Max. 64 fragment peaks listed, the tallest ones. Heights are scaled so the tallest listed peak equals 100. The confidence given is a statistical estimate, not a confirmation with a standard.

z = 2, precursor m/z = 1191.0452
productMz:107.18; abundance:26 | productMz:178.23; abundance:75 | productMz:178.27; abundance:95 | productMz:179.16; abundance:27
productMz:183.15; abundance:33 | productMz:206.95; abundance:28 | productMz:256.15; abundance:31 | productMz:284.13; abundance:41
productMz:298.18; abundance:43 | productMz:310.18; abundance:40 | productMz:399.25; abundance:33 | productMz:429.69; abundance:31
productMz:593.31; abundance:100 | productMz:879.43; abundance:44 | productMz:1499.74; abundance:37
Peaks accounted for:
  310.18 y2+ +YK
  593.31 y4+ +PW
  879.43 y7+ +TNA
  298.18 b3+ +PIS
  183.15 a2+
Likeliest peptide: PISGWNGDNM[+15.9949]IEATTNAPWYK (55%); or something unlisted (45%)

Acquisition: Recorded for this sample: organism: Saccharomyces cerevisiae. Protease: trypsin. Fragmentation by HCD.